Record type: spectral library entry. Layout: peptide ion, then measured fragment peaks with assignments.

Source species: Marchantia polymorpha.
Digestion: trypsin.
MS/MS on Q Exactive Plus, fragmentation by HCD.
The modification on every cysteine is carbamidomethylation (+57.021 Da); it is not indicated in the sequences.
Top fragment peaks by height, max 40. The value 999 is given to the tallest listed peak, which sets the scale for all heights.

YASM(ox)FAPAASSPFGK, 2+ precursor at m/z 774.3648
peak(102.055, 137)
peak(120.081, 143) (immonium F)
peak(129.102, 162) (y1-H2O)
peak(130.086, 90) (y1-NH3)
peak(136.075, 270) (immonium Y)
peak(143.117, 72)
peak(147.113, 125) (y1)
peak(171.112, 128)
peak(175.118, 143)
peak(185.164, 82)
peak(200.139, 68)
peak(204.134, 72) (y2)
peak(207.111, 116) (a2)
peak(228.133, 109)
peak(235.074, 131) (internal-SM(ox))
peak(235.107, 84) (b2)
peak(244.165, 84)
peak(249.159, 97)
peak(283.143, 157)
peak(300.155, 130)
peak(322.140, 79) (b3)
peak(382.140, 136) (internal-SM(ox)F)
peak(435.169, 88)
peak(448.253, 302) (y4)
peak(453.182, 96) (internal-ASM(ox)F)
peak(622.319, 125) (y6)
peak(669.273, 72) (b6-H2O)
peak(742.358, 69)
peak(798.407, 161)
peak(799.415, 222)
peak(861.444, 999) (y9)
peak(862.418, 466)
peak(863.407, 362)
peak(932.485, 293) (y10)
peak(947.477, 116)
peak(969.516, 86)
peak(1033.504, 108)
peak(1070.563, 76)
peak(1079.549, 256) (y11)
peak(1134.560, 110)
Reliability: 0.99

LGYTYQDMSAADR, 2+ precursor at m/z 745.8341
peak(129.102, 100)
peak(130.086, 175)
peak(136.076, 999) (immonium Y)
peak(157.097, 227)
peak(167.081, 86)
peak(171.112, 96) (b2)
peak(175.107, 218)
peak(175.119, 327) (y1)
peak(185.092, 292)
peak(203.103, 188)
peak(237.123, 186) (internal-YT-CO)
peak(265.118, 168) (internal-YT)
peak(304.128, 98) (internal-GYT-H2O)
peak(322.140, 92) (internal-GYT)
peak(334.175, 140) (b3)
peak(346.140, 167)
peak(348.155, 97)
peak(364.149, 252)
peak(405.209, 147)
peak(417.212, 121) (b4-H2O)
peak(432.220, 100) (y4)
peak(435.224, 206) (b4)
peak(463.218, 97)
peak(519.252, 186) (y5)
peak(621.284, 134)
peak(644.295, 378)
peak(650.291, 293) (y6)
peak(765.318, 485) (y7)
peak(768.354, 100)
peak(825.371, 640)
peak(841.368, 208) (b7)
peak(876.349, 114) (y8-NH3)
peak(893.376, 633) (y8)
peak(924.439, 303)
peak(940.432, 99)
peak(1056.439, 649) (y9)
peak(1103.496, 188)
peak(1157.487, 400) (y10)
peak(1190.532, 215)
peak(1287.583, 276)
Reliability: 0.99

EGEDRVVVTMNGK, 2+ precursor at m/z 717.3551
peak(104.070, 132)
peak(107.288, 112)
peak(117.731, 111)
peak(129.102, 556) (y1-H2O)
peak(130.086, 198) (y1-NH3)
peak(131.905, 123)
peak(136.075, 261)
peak(140.986, 107)
peak(147.112, 283) (y1)
peak(175.118, 208)
peak(186.122, 107) (y2-H2O)
peak(204.133, 444) (y2)
peak(244.167, 128)
peak(301.149, 144) (y3-NH3)
peak(318.175, 332) (y3)
peak(324.426, 109)
peak(493.250, 134) (b9++)
peak(528.228, 129)
peak(533.235, 135) (y5-NH3)
peak(550.262, 296) (y5)
peak(566.233, 111)
peak(652.827, 188) (y12++)
peak(667.888, 206)
peak(673.359, 149)
peak(686.324, 185)
peak(699.836, 190)
peak(707.822, 160)
peak(708.350, 999) (parent-H2O++)
peak(709.326, 307)
peak(785.370, 195) (b7)
peak(819.414, 145)
peak(884.439, 364) (b8)
peak(967.471, 135) (b9-H2O)
peak(985.489, 258) (b9)
peak(1073.448, 208)
peak(1074.468, 127)
peak(1116.514, 248) (b10)
peak(1230.556, 307) (b11)
peak(1287.577, 178) (b12)
peak(1305.587, 134)
Reliability: 0.99

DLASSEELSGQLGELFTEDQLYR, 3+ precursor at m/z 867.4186
peak(101.071, 71) (immonium Q)
peak(102.055, 88) (immonium E)
peak(120.080, 380) (immonium F)
peak(175.118, 275) (y1)
peak(186.086, 84) (internal-GQ)
peak(187.070, 143) (internal-GE)
peak(201.122, 595) (a2)
peak(229.117, 574) (b2)
peak(233.163, 71)
peak(273.118, 126) (internal-SGQ)
peak(300.153, 449) (b3)
peak(338.180, 331) (y2)
peak(346.123, 76) (internal-SEE)
peak(386.203, 75) (internal-LSGQ)
peak(387.185, 130) (b4)
peak(433.153, 68) (internal-SSEE)
peak(451.264, 134) (y3)
peak(526.320, 101)
peak(572.263, 68)
peak(579.322, 253) (y4)
peak(583.794, 69) (y9-H2O++)
peak(639.404, 155)
peak(685.347, 75)
peak(694.347, 334) (y5)
peak(714.295, 67) (b7-H2O)
peak(732.299, 174) (b7)
peak(823.388, 419) (y6)
peak(827.371, 77) (b8-H2O)
peak(845.384, 186) (b8)
peak(924.436, 999) (y7)
peak(932.410, 118) (b9)
peak(1053.492, 101) (y8-H2O)
peak(1071.503, 928) (y8)
peak(1117.490, 144) (b11)
peak(1184.586, 310) (y9)
peak(1230.580, 107) (b12)
peak(1313.631, 108) (y10)
peak(1370.648, 350) (y11)
peak(1416.651, 66) (b14)
peak(1483.729, 99) (y12)
Reliability: 0.99

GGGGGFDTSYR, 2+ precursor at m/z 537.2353
peak(101.071, 242)
peak(115.050, 260) (b2)
peak(120.081, 535) (immonium F)
peak(127.050, 201)
peak(129.102, 224)
peak(136.076, 175) (immonium Y)
peak(155.118, 137)
peak(172.072, 191) (b3)
peak(175.119, 362) (y1)
peak(177.102, 115)
peak(183.113, 193)
peak(184.071, 161)
peak(200.139, 999)
peak(201.098, 124) (a4)
peak(228.134, 240)
peak(229.093, 128) (b4)
peak(241.093, 123)
peak(274.187, 779)
peak(299.062, 264)
peak(300.062, 280)
peak(338.183, 112) (y2)
peak(356.192, 114)
peak(414.225, 116)
peak(416.036, 158)
peak(425.214, 180) (y3)
peak(517.273, 215)
peak(519.257, 229)
peak(526.261, 553) (y4)
peak(616.339, 210)
peak(641.288, 810) (y5)
peak(708.343, 132)
peak(717.388, 658)
peak(788.356, 341) (y6)
peak(827.445, 98)
peak(828.424, 198)
peak(845.428, 531)
peak(846.460, 196)
peak(902.399, 220) (y8)
peak(959.417, 107) (y9)
peak(968.514, 179)
Reliability: 0.99